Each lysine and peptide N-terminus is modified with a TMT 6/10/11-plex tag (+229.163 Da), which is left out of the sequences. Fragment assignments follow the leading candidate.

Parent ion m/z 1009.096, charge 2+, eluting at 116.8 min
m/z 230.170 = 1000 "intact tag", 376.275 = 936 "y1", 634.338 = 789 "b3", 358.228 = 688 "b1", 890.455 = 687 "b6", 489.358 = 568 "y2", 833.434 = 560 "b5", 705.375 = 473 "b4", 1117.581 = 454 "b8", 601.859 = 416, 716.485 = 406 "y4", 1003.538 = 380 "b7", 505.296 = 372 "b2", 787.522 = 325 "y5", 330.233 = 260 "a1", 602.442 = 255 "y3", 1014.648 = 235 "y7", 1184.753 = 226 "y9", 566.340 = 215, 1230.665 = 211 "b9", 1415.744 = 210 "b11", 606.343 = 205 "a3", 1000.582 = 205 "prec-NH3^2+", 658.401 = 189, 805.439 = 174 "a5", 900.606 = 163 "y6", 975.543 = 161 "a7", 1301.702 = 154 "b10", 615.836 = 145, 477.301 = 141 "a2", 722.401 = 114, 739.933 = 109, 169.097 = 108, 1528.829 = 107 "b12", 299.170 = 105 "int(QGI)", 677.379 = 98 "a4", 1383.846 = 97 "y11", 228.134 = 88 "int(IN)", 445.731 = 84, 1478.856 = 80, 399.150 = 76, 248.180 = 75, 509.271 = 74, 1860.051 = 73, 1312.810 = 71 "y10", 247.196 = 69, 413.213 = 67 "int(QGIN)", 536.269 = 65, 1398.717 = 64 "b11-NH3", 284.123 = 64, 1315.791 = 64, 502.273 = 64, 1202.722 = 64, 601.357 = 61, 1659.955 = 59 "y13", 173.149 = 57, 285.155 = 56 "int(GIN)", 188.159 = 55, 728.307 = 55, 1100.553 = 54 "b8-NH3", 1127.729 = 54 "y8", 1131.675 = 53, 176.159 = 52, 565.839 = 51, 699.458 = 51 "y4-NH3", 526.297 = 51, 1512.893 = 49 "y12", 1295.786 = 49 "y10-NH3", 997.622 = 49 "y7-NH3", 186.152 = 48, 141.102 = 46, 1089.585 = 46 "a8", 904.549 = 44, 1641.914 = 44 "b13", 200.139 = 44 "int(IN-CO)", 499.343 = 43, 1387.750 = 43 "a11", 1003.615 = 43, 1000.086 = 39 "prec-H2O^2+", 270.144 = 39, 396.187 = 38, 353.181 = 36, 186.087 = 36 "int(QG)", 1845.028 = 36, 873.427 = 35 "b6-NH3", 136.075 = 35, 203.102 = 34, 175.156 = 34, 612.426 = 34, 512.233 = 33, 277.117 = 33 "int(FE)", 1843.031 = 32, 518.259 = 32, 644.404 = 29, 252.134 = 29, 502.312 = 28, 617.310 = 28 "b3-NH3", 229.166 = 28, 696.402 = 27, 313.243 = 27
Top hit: QFEAQGINLANIIK
Estimated confidence: secure
Alternative assignments: -
Explained intensity: 78%; Bond coverage: 13 of 13; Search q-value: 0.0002; Protein: Armadillo repeat-containing protein 6 homolog (CG5721, Q7K486); Location: 35-48; Taxon: Drosophila melanogaster

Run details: Source organism: Drosophila melanogaster. Sample conditions: run type: fraction series; strain: w1118; material: thorax (skeletal muscle), male; mixed conditions: age 1 week and 8 weeks; fraction: 2. Enzyme: trypsin. MS2 spectra: HCD, acquired on Orbitrap Fusion.